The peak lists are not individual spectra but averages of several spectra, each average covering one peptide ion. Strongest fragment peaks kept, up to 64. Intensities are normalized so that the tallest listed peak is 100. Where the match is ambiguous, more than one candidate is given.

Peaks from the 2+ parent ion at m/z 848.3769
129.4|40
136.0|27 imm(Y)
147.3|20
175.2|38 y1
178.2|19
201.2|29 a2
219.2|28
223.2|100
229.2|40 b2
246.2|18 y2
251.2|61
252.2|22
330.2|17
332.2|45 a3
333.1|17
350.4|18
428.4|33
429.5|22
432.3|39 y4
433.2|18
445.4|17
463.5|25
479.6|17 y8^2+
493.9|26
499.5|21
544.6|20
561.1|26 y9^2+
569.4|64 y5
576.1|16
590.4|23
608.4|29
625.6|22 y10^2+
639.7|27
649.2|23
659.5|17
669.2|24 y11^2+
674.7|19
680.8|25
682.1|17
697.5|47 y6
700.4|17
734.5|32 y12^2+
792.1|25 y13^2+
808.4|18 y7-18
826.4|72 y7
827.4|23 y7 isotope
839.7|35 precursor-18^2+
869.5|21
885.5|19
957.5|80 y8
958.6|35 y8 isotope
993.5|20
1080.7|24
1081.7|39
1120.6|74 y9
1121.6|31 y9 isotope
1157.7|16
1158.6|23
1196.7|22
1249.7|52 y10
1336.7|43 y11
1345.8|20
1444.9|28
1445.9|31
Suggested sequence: IDMSEYMEQHSVAR
Match confidence: 99%
Competing matches: none found
Formula: C70H110N20O25S2
Calculated mass: 1694.7392 Da

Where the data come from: Derived from Zea mays. Precursors were fragmented using HCD. The fragment scans are low resolution (about ±0.5 m/z).